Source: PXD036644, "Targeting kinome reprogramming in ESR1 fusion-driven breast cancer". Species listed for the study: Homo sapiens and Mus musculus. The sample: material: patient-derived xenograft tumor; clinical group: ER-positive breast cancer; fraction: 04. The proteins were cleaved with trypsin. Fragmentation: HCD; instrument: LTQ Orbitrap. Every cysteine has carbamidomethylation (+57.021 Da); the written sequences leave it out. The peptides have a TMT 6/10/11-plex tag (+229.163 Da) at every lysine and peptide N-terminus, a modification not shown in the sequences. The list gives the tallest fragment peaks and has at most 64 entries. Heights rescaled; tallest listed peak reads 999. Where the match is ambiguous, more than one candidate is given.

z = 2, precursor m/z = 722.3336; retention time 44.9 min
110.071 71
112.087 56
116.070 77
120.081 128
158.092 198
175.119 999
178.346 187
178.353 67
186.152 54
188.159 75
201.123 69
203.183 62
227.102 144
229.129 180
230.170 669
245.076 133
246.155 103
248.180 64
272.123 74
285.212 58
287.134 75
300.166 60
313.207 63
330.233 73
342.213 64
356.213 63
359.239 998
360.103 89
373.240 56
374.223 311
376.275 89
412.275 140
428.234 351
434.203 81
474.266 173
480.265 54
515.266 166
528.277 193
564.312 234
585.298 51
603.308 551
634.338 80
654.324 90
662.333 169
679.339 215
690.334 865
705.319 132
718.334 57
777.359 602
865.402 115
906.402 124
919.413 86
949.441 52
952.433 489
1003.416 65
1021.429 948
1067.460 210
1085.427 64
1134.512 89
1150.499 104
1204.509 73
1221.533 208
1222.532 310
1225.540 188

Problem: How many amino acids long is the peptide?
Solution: The peptide is 10 residues long.

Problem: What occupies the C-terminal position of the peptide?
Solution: R, that is, arginine.

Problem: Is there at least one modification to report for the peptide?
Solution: Modified: yes (oxidation on M1).

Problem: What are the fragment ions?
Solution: 112.087 -> imm. R-NH3; 120.081 -> imm. F; 158.092 -> y1-NH3; 175.119 -> y1; 229.129 -> y2-NH3; 230.170 -> whole tag; 246.155 -> y2; 342.213 -> y3-NH3; 359.239 -> y3; 360.103 -> int(DED); 428.234 -> b2-CH4SO; 474.266 -> y4; 515.266 -> b3-CH4SO; 585.298 -> y5-H2O; 603.308 -> y5; 662.333 -> b4-CH4SO; 690.334 -> precursor-CH4SO^2+; 718.334 -> y6; 777.359 -> b5-CH4SO; 865.402 -> y7; 906.402 -> b6-CH4SO; 952.433 -> y8; 1021.429 -> b7-CH4SO; 1067.460 -> y9; 1085.427 -> b7; 1134.512 -> b8-CH4SO

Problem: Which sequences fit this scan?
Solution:
  M(+15.99)DSFDEDLAR 99%